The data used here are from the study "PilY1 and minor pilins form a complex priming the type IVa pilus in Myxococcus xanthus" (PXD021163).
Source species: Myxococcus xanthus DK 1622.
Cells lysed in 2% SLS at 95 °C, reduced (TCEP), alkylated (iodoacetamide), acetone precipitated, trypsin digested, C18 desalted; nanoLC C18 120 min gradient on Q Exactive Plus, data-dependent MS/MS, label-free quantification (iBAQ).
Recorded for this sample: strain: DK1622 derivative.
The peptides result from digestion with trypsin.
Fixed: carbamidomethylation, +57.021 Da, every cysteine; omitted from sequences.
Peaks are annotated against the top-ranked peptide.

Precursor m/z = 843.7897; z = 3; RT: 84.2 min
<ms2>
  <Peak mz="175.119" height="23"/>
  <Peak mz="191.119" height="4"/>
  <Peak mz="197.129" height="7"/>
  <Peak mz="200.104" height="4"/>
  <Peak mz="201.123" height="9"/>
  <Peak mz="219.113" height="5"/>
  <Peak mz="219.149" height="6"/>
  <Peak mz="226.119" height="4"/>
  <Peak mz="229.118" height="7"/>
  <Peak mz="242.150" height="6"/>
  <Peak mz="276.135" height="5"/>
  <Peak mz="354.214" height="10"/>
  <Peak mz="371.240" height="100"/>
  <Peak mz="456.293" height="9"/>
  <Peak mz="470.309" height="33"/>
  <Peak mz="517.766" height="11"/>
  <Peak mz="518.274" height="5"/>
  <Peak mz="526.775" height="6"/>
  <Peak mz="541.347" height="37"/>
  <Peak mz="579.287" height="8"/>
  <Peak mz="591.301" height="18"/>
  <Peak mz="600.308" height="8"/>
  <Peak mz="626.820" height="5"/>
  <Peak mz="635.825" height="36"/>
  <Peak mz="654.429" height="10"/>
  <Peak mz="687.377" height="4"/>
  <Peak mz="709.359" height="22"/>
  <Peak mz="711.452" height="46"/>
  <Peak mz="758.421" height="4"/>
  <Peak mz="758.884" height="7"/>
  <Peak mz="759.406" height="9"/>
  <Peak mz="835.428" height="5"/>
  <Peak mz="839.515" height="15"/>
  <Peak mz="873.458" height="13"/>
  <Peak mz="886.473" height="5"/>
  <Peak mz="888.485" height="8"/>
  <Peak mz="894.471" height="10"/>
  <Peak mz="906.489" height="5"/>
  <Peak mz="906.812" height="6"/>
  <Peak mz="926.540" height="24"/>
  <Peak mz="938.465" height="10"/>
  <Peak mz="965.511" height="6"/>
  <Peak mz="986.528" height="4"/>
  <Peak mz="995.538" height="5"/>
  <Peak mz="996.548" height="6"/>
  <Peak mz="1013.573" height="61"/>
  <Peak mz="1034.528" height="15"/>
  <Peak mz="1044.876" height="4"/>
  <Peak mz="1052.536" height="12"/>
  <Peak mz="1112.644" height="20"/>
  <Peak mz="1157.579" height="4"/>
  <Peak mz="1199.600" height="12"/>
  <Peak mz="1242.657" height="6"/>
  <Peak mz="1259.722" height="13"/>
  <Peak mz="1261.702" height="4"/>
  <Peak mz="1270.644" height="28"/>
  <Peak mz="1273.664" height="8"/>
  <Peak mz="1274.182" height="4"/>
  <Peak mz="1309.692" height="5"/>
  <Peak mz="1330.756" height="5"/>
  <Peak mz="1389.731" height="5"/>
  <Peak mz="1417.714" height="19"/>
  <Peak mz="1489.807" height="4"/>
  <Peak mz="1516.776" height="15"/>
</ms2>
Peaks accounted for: 175.119 (y1), 191.119 (int(FA-CO)), 197.129 (int(VP)), 201.123 (b2), 219.113 (int(FA)), 242.150 (int(GIA)), 354.214 (y3-NH3), 371.240 (y3), 456.293 (b4), 470.309 (y4), 517.766 (b10-H2O^2), 526.775 (b10^2), 541.347 (y5), 591.301 (b11-H2O^2), 600.308 (b11^2), 626.820 (b12-H2O^2), 635.825 (b12^2), 654.429 (y6), 709.359 (b13^2), 711.452 (y7), 839.515 (y8), 894.471 (b8), 926.540 (y9), 938.465 (b18^2), 965.511 (b9), 996.548 (y10-NH3), 1013.573 (y10), 1034.528 (b10-H2O), 1052.536 (b10), 1112.644 (y11), 1199.600 (b11), 1242.657 (a12), 1259.722 (y12), 1270.644 (b12), 1330.756 (y13), 1417.714 (b13), 1516.776 (b14)
Matches:
1. LSVRPPEDASFAFVSSQGIAVPVR [almost certain, 99%]
Modifications: none
Molecular formula: C114H181N31O34
Precursor mass error: +3.4 ppm
Explained intensity: 82%
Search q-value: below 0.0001
From protein: Lipoprotein (MXAN_3448, Q1D6S8)
Location: 226-249
Protein's organism: Myxococcus xanthus
Neutral mass: 2528.347 Da
Stretches of unproven order: L1-S2, V3-R4, P5-D8, P22-V23